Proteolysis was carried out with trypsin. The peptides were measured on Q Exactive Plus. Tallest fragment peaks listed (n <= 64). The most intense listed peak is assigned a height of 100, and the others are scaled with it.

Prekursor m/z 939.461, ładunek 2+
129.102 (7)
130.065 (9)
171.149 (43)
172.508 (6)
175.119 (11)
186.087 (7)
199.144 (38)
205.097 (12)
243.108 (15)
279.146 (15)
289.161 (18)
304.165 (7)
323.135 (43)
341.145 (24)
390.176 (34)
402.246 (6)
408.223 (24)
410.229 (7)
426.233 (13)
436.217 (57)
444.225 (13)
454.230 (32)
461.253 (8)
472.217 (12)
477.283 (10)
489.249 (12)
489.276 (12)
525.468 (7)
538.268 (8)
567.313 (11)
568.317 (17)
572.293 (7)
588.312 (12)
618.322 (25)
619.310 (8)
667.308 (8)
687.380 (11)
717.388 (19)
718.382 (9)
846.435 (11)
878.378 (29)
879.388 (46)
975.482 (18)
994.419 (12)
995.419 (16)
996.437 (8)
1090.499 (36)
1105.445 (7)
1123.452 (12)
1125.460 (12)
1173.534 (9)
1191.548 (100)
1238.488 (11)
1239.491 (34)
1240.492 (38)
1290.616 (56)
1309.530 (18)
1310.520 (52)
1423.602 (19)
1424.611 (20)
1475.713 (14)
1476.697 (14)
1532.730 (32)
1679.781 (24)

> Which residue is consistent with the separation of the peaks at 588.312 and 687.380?
The match is valine (V): gap 99.068, residue mass 99.068.

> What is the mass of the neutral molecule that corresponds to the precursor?
The neutral mass is 1876.907 Da, from (m/z − 1.00728) × 2.

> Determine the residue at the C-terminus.
Arginine [R].

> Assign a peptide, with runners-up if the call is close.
{"VVFGGQVTDEEVESLNR": "90%"}

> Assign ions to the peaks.
- a2, 171.149
- y1, 175.119
- b2, 199.144
- internal GGQ, 243.108
- y2, 289.161
- internal VFG, 304.165
- internal FGGQ, 390.176
- y3, 402.246
- y4, 489.276
- b6, 588.312
- y5, 618.322
- b7, 687.380
- y6, 717.388
- y7, 846.435
- y8, 975.482
- y9, 1090.499
- y10-H2O, 1173.534
- y10, 1191.548
- y11, 1290.616
- y13, 1475.713
- b14, 1476.697
- y14, 1532.730
- y15, 1679.781

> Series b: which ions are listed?
b2, b6, b7 and b14.

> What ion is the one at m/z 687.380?
mz=687.380; ion=b7; description=the first 7 residues (VVFGGQV), charge 1+

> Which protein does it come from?
N-lysine methyltransferase (At1g78150, F4IA48), residues 49 to 65 (shared; other genes: 1).

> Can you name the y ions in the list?
y1, y2, y3, y4, y5, y6, y7, y8, y9, y10, y11, y13, y14 and y15.